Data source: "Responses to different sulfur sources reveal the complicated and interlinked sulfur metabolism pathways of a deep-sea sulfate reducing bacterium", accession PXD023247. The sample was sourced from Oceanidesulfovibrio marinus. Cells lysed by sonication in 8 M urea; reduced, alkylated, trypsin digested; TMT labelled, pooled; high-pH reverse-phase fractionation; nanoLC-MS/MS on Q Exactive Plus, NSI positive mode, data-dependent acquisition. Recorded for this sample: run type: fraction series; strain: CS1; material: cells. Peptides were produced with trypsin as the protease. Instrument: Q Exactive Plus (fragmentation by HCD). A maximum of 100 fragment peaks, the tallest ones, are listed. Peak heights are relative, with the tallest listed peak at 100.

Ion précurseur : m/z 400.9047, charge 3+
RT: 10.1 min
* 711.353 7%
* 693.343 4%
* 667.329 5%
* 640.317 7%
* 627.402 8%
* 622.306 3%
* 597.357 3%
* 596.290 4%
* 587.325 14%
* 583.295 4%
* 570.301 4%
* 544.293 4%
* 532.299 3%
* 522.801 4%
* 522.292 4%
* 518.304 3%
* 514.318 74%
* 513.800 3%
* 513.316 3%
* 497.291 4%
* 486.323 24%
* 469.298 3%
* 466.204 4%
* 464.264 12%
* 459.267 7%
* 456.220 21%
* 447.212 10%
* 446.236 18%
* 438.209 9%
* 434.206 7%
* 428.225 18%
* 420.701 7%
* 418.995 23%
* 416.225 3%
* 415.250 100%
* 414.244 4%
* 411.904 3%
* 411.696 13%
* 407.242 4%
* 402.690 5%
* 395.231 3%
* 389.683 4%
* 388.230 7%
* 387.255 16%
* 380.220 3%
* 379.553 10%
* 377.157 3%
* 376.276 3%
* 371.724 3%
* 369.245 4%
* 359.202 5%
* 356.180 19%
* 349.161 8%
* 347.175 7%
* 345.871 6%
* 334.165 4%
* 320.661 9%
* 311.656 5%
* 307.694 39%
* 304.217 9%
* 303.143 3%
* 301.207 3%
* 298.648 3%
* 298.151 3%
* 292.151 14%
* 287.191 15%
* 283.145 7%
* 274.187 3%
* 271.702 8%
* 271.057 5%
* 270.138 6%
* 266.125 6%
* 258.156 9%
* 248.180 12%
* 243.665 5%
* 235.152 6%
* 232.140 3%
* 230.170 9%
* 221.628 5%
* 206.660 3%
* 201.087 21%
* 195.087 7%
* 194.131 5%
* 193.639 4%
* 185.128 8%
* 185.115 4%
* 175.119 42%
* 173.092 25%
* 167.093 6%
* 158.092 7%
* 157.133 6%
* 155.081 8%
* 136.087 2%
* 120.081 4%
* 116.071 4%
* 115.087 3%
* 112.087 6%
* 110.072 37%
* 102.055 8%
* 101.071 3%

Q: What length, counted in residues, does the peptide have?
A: 8 amino acid residues.

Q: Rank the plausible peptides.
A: (tmt)-RLDQANVR
ID confidence: 99%
Lower-ranked matches: none in contention

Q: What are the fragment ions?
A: 175.119 is y1+; 274.187 is y2+; 388.230 is y3+; 459.267 is y4+; 587.325 is y5+; 193.639 is b1++; 307.694 is b3++; 371.724 is b4++; 407.242 is b5++; 464.264 is b6++; 513.800 is b7++; 158.092 is y1-NH3+; 570.301 is y5-NH3+; 597.357 is b3-NH3+; 395.231 is precursor-NH3+++; 101.071 is immonium Q; 112.087 is immonium R-NH3; 230.170 is tag ion

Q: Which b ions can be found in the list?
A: b1, b3, b4, b5, b6 and b7.

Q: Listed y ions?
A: y1, y2, y3, y4 and y5.

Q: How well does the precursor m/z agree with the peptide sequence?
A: The m/z calculates to 400.9052, so the error is -1.2 ppm.

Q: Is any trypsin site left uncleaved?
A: Cleavage did not occur after R1; the total is 1.